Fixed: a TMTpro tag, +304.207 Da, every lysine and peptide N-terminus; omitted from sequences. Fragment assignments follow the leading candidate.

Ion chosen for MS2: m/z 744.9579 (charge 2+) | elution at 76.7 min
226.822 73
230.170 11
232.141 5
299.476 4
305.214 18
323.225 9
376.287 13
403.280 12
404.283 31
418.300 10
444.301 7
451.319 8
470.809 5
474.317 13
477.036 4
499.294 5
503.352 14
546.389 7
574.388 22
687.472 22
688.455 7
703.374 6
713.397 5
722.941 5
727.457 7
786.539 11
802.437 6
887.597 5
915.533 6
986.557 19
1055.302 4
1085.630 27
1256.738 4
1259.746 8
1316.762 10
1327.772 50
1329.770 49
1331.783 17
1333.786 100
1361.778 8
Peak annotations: 703.374 y6, 802.437 y7 +V, 915.533 y8 +I, 986.557 y9 +A, 1085.630 y10 +V, 404.283 b1 +V, 503.352 b2 +V, 574.388 b3 +A, 687.472 b4 +I, 786.539 b5 +V, 887.597 b6 +T, 376.287 a1, 546.389 a3, 305.214 whole tag
Best candidate: VVAIVTAVQER (99%)
Modified residues: only the fixed ones | Precursor mass error: +1.1 ppm | Intensity explained: 32% | Backbone bonds with an ion: 6 of 10 | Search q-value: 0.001 | Neutral mass: 1487.901 Da

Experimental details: Proteins were proteolysed with trypsin. The data come from Orbitrap Fusion Lumos.